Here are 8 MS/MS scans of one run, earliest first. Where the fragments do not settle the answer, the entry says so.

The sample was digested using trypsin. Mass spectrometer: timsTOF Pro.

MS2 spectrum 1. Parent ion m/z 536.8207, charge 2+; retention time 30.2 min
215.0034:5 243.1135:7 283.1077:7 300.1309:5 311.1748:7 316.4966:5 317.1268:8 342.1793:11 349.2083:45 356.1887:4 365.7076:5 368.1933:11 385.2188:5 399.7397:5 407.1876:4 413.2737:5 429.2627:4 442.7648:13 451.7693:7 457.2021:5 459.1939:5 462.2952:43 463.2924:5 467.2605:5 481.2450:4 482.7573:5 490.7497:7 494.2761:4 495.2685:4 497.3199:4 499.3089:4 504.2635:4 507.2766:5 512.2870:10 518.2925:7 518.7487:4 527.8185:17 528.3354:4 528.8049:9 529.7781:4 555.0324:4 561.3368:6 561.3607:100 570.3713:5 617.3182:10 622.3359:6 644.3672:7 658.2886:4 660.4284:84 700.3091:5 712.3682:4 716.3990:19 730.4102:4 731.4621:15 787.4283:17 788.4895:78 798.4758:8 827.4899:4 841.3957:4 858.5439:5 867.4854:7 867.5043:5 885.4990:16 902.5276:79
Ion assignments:
342.1793,b_4
349.2083,y_3
413.2737,int(VVIT)
442.7648,y_9-H2O++
451.7693,y_9++
462.2952,y_4
494.2761,b_6-H2O
499.3089,y_10-H2O++
512.2870,b_6
527.8185,precursor-H2O++
561.3607,y_5
660.4284,y_6
731.4621,y_7
788.4895,y_8
885.4990,y_9-NH3
902.5276,y_9
Candidates: {"GLNGAVVITTK": 0.99}
Mass error: -1.8 ppm | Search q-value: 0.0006

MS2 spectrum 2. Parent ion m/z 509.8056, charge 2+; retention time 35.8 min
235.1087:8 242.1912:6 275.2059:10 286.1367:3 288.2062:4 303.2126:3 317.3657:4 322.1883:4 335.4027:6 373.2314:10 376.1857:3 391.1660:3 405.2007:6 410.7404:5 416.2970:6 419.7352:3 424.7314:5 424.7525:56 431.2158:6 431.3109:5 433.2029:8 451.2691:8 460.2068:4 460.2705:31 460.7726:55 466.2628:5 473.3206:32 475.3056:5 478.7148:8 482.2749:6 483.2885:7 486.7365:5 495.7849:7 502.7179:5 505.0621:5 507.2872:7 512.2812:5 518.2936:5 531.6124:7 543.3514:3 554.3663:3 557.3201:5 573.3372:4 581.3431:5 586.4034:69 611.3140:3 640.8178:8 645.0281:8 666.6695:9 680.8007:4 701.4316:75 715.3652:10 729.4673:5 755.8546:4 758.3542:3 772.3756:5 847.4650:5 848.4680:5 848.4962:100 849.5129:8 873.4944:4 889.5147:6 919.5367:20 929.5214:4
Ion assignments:
286.1367,int(DLG)
303.2126,y_2
376.1857,int(FDL)
416.2970,y_3
424.7525,y_7++
433.2029,b_4
451.2691,y_8-H2O++
460.2705,y_8++
473.3206,y_4
586.4034,y_5
701.4316,y_6
848.4962,y_7
919.5367,y_8
Candidates: {"VAFDLGLRK": 0.99}
Mass error: -0.5 ppm | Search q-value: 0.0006

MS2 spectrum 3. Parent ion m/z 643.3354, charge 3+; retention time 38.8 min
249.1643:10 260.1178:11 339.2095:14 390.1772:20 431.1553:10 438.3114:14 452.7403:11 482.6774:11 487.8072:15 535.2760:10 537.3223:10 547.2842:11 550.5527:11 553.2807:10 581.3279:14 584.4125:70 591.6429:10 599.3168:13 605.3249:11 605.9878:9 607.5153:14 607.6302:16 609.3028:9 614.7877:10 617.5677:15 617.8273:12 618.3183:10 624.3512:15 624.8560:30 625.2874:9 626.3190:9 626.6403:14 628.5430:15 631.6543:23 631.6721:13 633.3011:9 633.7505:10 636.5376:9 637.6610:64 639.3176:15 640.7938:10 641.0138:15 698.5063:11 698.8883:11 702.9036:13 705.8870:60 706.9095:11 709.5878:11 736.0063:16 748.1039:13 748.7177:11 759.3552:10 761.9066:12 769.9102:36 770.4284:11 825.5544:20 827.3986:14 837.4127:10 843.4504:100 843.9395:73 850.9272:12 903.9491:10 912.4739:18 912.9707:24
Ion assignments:
390.1772,b_3
537.3223,y_9++
584.4125,y_5
605.3249,y_15+++
624.3512,y_11++
637.6610,precursor-NH3+++
705.8870,y_12++
769.9102,y_13++
825.5544,y_7
843.4504,y_14++
Candidates: {"NQFQYSSTM(+15.99)QIPVLKK": 0.90}
Mass error: -1.5 ppm | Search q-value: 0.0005

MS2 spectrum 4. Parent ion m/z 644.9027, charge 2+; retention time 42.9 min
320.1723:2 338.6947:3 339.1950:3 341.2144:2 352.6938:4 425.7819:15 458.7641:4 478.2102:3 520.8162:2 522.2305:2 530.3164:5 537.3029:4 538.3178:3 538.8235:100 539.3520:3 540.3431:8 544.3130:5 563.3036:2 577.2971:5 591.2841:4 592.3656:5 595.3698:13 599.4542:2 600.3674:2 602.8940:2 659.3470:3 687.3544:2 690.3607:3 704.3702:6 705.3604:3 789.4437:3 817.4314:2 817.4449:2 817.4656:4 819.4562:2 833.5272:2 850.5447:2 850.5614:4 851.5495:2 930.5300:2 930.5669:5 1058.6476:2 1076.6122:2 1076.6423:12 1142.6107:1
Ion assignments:
425.7819,y_7++
458.7641,b_8++
530.3164,y_9-NH3++
538.8235,y_9++
591.2841,int(PEHNL)
595.3698,y_10++
599.4542,y_5
690.3607,b_6
704.3702,int(PEHNLL)
833.5272,y_7-NH3
850.5447,y_7
1058.6476,y_9-H2O
1076.6423,y_9
Candidates: {"VIPEHNLLLIK": 0.95}
Mass error: -0.5 ppm | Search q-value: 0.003

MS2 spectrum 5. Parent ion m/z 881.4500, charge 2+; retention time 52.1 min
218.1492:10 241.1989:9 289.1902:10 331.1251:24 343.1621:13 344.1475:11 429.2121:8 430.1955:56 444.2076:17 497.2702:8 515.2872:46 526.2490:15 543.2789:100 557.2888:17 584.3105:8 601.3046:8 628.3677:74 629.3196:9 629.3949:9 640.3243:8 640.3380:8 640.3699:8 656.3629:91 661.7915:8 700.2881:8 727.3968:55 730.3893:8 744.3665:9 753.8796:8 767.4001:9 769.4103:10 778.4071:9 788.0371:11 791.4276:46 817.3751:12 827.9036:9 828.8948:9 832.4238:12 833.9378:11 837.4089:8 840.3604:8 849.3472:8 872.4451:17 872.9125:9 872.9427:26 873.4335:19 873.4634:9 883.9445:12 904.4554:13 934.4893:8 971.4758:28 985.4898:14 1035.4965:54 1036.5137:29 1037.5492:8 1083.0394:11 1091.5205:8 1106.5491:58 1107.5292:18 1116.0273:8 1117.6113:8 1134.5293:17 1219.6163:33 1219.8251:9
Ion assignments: -
Candidates: none found

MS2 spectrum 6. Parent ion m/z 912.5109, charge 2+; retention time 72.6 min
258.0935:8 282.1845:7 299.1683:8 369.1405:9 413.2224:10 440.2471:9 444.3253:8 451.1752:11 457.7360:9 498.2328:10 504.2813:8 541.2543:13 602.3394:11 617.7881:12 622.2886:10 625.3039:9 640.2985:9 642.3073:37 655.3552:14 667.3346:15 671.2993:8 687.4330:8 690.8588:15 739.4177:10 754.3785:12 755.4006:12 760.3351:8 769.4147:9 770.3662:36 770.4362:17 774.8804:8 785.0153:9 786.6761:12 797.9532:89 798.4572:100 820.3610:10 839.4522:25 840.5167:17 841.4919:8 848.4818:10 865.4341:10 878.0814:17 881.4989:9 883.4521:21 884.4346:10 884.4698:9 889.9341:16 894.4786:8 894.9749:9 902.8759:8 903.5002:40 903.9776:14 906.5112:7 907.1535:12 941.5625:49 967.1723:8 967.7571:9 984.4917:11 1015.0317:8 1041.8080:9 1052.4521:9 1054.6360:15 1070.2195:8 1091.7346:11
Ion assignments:
440.2471,b_5
444.3253,y_4
642.3073,b_7
770.3662,b_9
797.9532,y_16++
798.4572,y_16++ isotope
840.5167,y_8
848.4818,y_17++
865.4341,b_10-H2O
883.4521,b_10
903.5002,precursor-H2O++
941.5625,y_9
984.4917,b_11
1054.6360,y_10
Candidates: {"AGTPLSDGAITPADILAIK": 0.90}
Mass error: +1.8 ppm | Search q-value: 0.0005

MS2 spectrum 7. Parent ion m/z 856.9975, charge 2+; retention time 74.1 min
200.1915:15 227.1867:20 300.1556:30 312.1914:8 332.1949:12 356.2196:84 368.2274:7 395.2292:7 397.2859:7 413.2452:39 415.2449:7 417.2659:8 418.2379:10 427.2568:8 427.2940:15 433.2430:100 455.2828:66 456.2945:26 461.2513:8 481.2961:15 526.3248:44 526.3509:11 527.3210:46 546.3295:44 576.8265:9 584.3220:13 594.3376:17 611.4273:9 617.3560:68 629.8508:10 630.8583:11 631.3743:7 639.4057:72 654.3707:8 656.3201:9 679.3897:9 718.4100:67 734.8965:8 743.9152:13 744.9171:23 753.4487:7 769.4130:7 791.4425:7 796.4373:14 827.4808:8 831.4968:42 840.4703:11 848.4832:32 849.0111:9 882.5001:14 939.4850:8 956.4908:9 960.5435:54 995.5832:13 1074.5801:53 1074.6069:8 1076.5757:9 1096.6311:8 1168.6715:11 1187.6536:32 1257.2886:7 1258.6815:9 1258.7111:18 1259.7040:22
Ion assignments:
300.1556,int(EVA)
332.1949,y_3
356.2196,b_3
427.2940,a_4
433.2430,y_4
455.2828,b_4
526.3248,b_5
546.3295,y_5
594.3376,y_11++
617.3560,y_6
629.8508,y_12++
639.4057,b_6
679.3897,y_13++
718.4100,y_7
734.8965,y_14-H2O++
743.9152,y_14++
753.4487,b_7
791.4425,y_15-H2O++
831.4968,y_8
848.4832,precursor-NH3++
882.5001,b_8
960.5435,y_9
995.5832,b_9
1074.5801,y_10
1096.6311,b_10
1187.6536,y_11
1258.7111,y_12
1259.7040,y_12 isotope
Candidates: {"IIEVAINELTAITGQK": 0.99}
Mass error: +4.9 ppm | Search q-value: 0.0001

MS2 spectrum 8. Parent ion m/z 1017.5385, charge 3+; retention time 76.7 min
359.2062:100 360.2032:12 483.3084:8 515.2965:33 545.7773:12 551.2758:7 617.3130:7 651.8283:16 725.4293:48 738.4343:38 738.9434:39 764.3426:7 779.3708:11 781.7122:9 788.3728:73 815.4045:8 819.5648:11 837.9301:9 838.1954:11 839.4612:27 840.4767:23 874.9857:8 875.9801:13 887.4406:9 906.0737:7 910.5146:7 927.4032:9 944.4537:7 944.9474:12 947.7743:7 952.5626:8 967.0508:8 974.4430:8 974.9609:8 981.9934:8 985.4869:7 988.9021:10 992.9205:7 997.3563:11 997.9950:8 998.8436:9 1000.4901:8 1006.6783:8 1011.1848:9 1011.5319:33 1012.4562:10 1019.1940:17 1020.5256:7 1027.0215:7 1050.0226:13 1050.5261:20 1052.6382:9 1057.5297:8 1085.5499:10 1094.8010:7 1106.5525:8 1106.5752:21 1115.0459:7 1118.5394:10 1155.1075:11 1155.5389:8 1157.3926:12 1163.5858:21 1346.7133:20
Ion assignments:
359.2062,y_3
483.3084,b_4
515.2965,y_5
651.8283,b_11++
725.4293,y_7
738.4343,y_14++
779.3708,b_14-H2O++
788.3728,b_14++
839.4612,y_8
874.9857,y_17++
910.5146,y_18++
952.5626,y_9
967.0508,y_19++
1000.4901,b_18++
1011.5319,precursor-H2O+++
1050.0226,b_19++
1050.5261,b_19++ isotope
1106.5752,b_20++
1118.5394,b_9
1163.5858,b_21++
1346.7133,b_25++
Candidates: {"VVRQEDM(+15.99)PFLADGTPVDIVLNPLGVPSR": 0.90}
Mass error: +1.0 ppm | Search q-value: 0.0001